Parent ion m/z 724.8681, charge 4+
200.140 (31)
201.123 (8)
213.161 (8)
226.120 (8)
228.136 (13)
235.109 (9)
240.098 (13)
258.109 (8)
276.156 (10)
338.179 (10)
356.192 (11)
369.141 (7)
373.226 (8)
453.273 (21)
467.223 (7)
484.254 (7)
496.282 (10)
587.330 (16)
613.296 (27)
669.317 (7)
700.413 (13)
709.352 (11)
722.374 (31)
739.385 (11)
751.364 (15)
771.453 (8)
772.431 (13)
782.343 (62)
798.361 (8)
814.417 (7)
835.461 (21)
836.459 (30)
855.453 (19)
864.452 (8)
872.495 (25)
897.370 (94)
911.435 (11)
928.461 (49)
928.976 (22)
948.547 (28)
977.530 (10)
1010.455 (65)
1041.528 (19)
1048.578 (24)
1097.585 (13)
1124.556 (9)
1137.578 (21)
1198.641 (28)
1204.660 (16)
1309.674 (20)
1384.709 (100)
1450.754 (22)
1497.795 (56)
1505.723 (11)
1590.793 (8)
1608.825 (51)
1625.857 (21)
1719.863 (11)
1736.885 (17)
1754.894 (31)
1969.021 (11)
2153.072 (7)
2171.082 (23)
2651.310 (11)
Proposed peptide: NLQQEISDLTEQLGETGK(cam)SIHELEK 40%; alternatively NLQQEISDLTEQIGETGK(cam)SIHELEK 30%
The I/L forms fit the peaks equally well.
Neutral mass: 2895.443 Da
Ions assigned for the first candidate:
- 200.140: a2+
- 201.123: internal IS
- 228.136: b2+
- 240.098: internal QE-H2O
- 258.109: internal QE
- 276.156: y2+
- 338.179: b3-H2O+
- 356.192: b3+
- 467.223: b4-NH3+
- 484.254: b4+
- 613.296: b5+
- 709.352: b6-NH3+
- 855.453: y7+
- 928.461: y16++
- 1041.528: b9+
- 1097.585: y9+
- 1124.556: b10-H2O+
- 1198.641: y10+
- 1309.674: y11-H2O+
- 1384.709: y12+
- 1497.795: y13+
- 1608.825: y14-NH3+
- 1625.857: y14+
- 1736.885: y15-H2O+
- 1754.894: y15+
- 1969.021: y17+
- 2153.072: y19-H2O+
- 2171.082: y19+
- 2651.310: y23-H2O+

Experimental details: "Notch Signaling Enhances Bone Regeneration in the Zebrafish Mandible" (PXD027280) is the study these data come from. The sample was prepared from Danio rerio. Experimental condition: material: regenerating mandible tissue. The enzyme used for digestion was trypsin. The experiment used Q Exactive HF as its mass spectrometer. These are deconvoluted peaks, so an ion of higher charge, the precursor included, can appear at its 1+ m/z.